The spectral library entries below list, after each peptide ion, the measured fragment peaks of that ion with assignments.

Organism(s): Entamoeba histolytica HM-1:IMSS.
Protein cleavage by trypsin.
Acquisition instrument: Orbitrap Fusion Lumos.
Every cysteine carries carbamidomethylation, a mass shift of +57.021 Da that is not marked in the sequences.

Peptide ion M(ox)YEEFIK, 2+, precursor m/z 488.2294
102.055	17	Imm-E
110.071	11	?
120.081	34	Imm-F
129.102	44	y1-H2O
130.086	36	y1-NH3
133.043	5	?
136.076	44	Imm-Y
147.113	57	y1
173.128	11	?
175.119	21	?
185.165	6	?
187.144	7	?
197.128	8	?
200.139	5	?
201.123	10	?
204.134	7	?
215.139	66	?
217.082	4	?
217.098	5	?
219.113	13	?
229.119	5	?
243.134	49	?
244.213	35	?
249.160	14	?
259.093	5	?
260.197	14	y2
261.156	7	?
272.136	5	?
277.155	5	?
280.111	38	?
283.111	16	a2
289.160	4	?
300.203	15	?
308.106	7	?
312.156	5	?
376.151	5	b3-CH4SO
402.245	9	?
406.162	6	int. EEF
407.265	7	y3
418.996	6	?
432.140	5	?
456.229	33	prec-CH4SO^2
479.714	4	prec-NH3^2
505.192	8	b4-CH4SO
518.297	4	y4-H2O
531.287	8	?
536.309	10	y4
579.208	7	?
618.320	36	?
619.323	51	?
633.356	7	?
647.340	5	y5-H2O
652.261	21	b5-CH4SO
665.350	17	y5
699.402	5	?
714.393	4	?
731.403	37	?
732.407	100	?
765.344	5	b6-CH4SO
828.412	10	y6
838.396	16	?
843.437	8	?
860.448	11	?
861.449	47	?
ID confidence: very strong

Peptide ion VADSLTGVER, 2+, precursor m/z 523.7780
110.071	5	?
114.103	5	?
120.081	9	?
129.102	30	?
130.086	15	?
136.076	12	?
143.118	59	a2
147.113	29	?
171.113	41	b2
173.128	5	?
175.119	21	y1
183.113	4	?
185.092	10	?
185.165	7	?
200.139	14	?
203.067	4	int. DS
213.087	9	?
226.119	5	?
228.134	4	?
230.150	6	?
244.129	4	?
244.213	52	?
256.093	4	int. ADS-H2O
262.140	19	?
274.103	6	int. ADS
284.124	18	?
286.139	11	b3
290.667	6	?
294.148	10	?
300.203	40	?
301.059	12	?
303.058	4	?
304.161	4	y2
312.662	13	?
341.182	4	?
369.177	4	?
373.172	4	b4
387.189	5	int. ADSL
440.250	4	?
459.220	11	?
460.253	23	y4
465.739	6	?
466.733	5	?
501.260	6	?
561.299	61	y5
570.251	4	?
634.250	6	?
651.279	7	?
674.383	20	y6
700.360	5	?
719.405	4	?
746.297	5	?
761.414	44	y7
764.359	6	?
771.397	5	?
784.361	7	?
818.477	7	?
835.397	6	?
855.402	4	?
858.431	9	y8-H2O
876.441	100	y8
899.391	5	?
929.471	5	y9-H2O
947.478	52	y9
ID confidence: very strong

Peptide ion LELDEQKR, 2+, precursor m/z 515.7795
110.071	20	?
112.087	3	Imm-R-NH3
114.103	3	?
116.250	3	?
120.081	4	?
129.102	36	?
130.086	14	?
131.081	7	?
131.129	19	?
136.076	5	?
143.118	4	?
147.113	19	?
157.134	3	?
159.076	4	?
173.129	4	?
175.119	38	y1
185.092	4	?
197.129	7	?
201.124	11	int. LD-CO
204.039	3	?
215.139	62	a2
225.123	4	b2-H2O
229.118	8	int. LD
242.150	5	?
243.134	49	b2
244.213	22	?
260.196	6	?
267.117	5	?
284.049	3	?
285.135	6	?
300.203	20	?
303.213	4	y2
338.175	12	y5^2
352.590	3	?
369.157	4	?
394.717	29	y6^2
431.273	9	y3
450.233	24	y7-H2O^2
459.240	10	y7^2
493.781	6	?
494.280	7	?
498.238	7	?
498.304	5	?
501.241	4	?
541.046	3	?
542.194	9	?
560.317	25	y4
629.229	4	?
658.318	4	y5-NH3
662.333	6	?
672.225	4	?
675.342	45	y5
715.354	5	?
771.400	6	y6-NH3
771.730	3	?
781.122	3	?
788.424	100	y6
791.377	10	?
801.267	7	?
843.952	4	?
899.458	9	y7-H2O
916.292	14	?
917.468	31	y7
918.299	3	?
ID confidence: very strong